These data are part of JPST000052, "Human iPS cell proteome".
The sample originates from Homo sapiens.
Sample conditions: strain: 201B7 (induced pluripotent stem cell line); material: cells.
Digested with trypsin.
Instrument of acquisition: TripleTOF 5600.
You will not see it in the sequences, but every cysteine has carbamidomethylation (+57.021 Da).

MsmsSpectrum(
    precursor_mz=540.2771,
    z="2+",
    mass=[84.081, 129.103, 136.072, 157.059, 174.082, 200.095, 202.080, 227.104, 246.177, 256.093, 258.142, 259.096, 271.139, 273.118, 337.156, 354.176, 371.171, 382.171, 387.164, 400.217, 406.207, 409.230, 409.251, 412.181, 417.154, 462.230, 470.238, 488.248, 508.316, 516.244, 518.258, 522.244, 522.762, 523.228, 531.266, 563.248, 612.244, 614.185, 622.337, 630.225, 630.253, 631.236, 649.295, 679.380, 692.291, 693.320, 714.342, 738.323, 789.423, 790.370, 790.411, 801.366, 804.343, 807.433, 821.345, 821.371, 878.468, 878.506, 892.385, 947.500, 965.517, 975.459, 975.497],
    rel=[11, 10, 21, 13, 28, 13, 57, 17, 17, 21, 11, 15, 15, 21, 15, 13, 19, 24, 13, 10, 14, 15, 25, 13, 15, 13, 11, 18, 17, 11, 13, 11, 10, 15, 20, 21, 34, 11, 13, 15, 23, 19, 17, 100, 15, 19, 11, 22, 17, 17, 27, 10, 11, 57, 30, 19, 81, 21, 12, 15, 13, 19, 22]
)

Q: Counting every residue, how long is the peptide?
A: 10 residues in total.

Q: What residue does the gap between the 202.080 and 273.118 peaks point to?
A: The two peaks differ by 71.038; this matches alanine (A), residue mass 71.037.

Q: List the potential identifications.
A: NSAQGNVYVK [99%]

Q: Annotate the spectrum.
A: 679.380 [y6] | 878.468 [y8] | 202.080 [b2] | 807.433 [y7] | 790.411 [y7-NH3] | 409.251 [y3] | 273.118 [b3] | 256.093 [b3-NH3] | 531.266 [parent-H2O++] | 246.177 [y2] | 508.316 [y4] | 947.500 [y9-H2O] | 271.139 [GNV internal] | 965.517 [y9] | 84.081 [immonium K-NH3] | 129.103 [y1-H2O]

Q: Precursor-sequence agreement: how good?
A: Theoretical m/z = 540.2776, thus error = -1.0 ppm.

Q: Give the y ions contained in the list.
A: y2, y3, y4, y6, y7, y8 and y9.